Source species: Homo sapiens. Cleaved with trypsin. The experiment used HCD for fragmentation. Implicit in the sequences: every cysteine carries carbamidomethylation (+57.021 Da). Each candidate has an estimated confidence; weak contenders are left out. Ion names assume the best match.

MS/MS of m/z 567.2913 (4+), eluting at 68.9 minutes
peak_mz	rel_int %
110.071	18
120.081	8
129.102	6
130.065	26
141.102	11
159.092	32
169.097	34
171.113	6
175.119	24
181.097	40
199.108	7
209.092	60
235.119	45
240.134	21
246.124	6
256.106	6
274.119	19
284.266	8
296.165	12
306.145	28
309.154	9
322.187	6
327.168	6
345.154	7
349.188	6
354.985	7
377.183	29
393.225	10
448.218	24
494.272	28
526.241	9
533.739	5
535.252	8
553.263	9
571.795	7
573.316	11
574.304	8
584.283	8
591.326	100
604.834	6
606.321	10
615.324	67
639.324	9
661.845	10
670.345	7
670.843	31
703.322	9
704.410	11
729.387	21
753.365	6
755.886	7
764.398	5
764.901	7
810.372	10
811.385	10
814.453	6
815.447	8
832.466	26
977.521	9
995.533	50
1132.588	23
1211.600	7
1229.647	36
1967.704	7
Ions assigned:
y1: 175.12
y2: 322.19
y3: 393.23
y4: 494.27
y5: 591.33
y5^2: 296.17
y6: 704.41
y7: 832.47
y8: 995.53
y9: 1132.59
y10: 1229.65
y10^2: 615.32
y13^2: 764.40
b6: 553.26
b8: 810.37
y5-H2O: 573.32
y5-NH3: 574.30
y7-H2O: 814.45
y7-NH3: 815.45
y8-H2O: 977.52
y10-H2O^2: 606.32
y11-H2O^2: 670.35
y11-NH3^2: 670.84
y13-NH3^2: 755.89
b2-H2O: 209.09
b3-H2O: 306.15
b4-H2O: 377.18
b5-H2O: 448.22
b6-H2O: 535.25
a2: 199.11
int. PA-CO: 141.10
int. PA: 169.10
int. AV: 171.11
int. PH: 235.12
int. PAA: 240.13
int. SW-CO: 246.12
int. SW-H2O: 256.11
int. SW: 274.12
int. PAAS: 327.17
int. ASW: 345.15
int. QPHY: 526.24
int. PAASWA: 584.28
int. PHYQL: 639.32
Imm-H: 110.07
Imm-F: 120.08
Imm-W: 159.09
y13^2 iso1: 764.90
Candidates, best first:
  EPPAASWAVQPHYQLPTAFR [99%]
PTMs: none
Formula: C106H152N28O28
Calculated mass: 2265.1331 Da
Precursor error: +1.3 ppm
Share of listed intensity explained: 83%
Backbone bonds with an ion: 13 of 19
From protein: Xaa-Arg dipeptidase (PM20D2, Q8IYS1)
Location: 69-88
Observed mass: 2265.136 Da
Residues whose order the peaks leave open: E1-S6, V9-Q10